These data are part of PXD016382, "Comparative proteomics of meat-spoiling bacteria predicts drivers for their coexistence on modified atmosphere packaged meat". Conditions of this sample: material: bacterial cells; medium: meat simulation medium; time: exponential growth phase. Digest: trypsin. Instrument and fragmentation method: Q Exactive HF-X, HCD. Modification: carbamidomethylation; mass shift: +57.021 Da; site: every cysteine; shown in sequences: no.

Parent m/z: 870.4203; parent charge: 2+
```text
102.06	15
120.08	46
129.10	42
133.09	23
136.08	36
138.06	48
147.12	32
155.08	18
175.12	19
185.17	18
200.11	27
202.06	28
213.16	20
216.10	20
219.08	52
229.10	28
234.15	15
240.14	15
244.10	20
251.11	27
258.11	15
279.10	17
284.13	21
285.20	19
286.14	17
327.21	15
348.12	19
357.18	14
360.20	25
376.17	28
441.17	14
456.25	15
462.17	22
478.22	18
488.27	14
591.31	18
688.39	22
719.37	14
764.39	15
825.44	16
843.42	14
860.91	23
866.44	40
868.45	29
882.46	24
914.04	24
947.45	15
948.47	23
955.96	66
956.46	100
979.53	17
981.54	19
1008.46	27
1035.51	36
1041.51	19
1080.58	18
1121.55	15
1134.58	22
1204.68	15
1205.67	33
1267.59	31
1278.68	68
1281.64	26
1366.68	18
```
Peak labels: y11 1278.68; b2 219.08; immonium F 120.08; y1-H2O 129.10; y7 866.44; y1 147.12; b4 462.17; b3-CH4SO 284.13; b3 348.12; b2-CH4SO 155.08; y9 1080.58; y5 591.31; y4 478.22; y8 979.53; immonium E 102.06; y2 234.15; y6 719.37
Suggested sequence: AM[+15.9949]ENPTTIFQIEDSK 0.90
Formula: C74H118N18O28S
Precursor mass error: +10.2 ppm
Share of listed intensity explained: 29%
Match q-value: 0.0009
Protein match: DNA topoisomerase 3 (topB, A0A2X0QJF9)
Location: 477-491
Precursor neutral mass: 1738.826 Da
Order not shown by the fragments: A1-M2, P5-T6, E12-D13